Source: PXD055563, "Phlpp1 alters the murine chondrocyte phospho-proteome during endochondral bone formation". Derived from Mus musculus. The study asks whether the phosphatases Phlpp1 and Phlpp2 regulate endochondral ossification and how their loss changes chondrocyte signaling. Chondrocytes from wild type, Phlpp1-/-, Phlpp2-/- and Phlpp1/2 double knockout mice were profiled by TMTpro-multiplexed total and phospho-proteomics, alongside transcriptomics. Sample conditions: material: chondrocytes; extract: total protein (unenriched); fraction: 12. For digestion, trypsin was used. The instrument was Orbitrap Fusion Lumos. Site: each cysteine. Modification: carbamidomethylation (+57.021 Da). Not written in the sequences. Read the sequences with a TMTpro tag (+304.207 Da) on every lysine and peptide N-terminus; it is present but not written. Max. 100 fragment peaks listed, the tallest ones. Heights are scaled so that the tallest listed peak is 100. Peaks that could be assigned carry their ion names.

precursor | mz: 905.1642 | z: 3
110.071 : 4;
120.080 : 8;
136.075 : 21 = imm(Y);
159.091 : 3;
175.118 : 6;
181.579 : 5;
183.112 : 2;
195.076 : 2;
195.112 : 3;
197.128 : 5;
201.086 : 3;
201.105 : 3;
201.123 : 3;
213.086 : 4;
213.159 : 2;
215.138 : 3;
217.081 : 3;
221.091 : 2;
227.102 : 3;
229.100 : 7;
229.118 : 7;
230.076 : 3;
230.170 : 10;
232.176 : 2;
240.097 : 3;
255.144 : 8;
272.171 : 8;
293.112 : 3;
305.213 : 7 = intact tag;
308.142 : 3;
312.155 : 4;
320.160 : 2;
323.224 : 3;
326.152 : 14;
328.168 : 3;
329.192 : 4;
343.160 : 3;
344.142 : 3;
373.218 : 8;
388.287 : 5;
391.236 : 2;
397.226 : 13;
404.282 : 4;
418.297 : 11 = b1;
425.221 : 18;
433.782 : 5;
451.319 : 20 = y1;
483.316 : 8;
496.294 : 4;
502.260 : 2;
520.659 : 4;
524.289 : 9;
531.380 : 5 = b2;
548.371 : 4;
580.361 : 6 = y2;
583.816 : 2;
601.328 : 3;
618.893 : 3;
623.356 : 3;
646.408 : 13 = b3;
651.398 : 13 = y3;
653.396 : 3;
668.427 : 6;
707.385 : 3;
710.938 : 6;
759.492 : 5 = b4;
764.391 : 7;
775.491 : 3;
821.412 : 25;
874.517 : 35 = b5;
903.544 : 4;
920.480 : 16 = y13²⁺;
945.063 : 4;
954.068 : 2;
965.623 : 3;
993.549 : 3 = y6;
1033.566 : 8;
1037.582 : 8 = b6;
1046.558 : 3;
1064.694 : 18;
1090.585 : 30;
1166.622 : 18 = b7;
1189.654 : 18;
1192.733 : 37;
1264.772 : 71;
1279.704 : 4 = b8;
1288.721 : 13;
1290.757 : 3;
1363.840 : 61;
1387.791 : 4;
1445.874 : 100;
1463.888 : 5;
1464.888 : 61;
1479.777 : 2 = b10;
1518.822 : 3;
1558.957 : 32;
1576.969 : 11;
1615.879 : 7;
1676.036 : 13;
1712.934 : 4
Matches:
#1 LLDLDYELAEQLDNIAEK, confident, 99%
Mods: only the fixed ones; Elemental formula: C109[13C]14H199N23[15N]4O40; Monoisotopic mass: 2712.4719 Da; Error: -0.4 ppm; Bonds covered: 13 of 17; From protein: Collagen alpha-3(VI) chain (Col6a3, E9PWQ3); Protein positions: 2007-2024; Taxon: Mus musculus; Precursor neutral mass: 2712.471 Da; Peptide ends: one end was not made by the enzyme; Residues whose order the peaks leave open: A9-E10, Q11-L12, D13-I15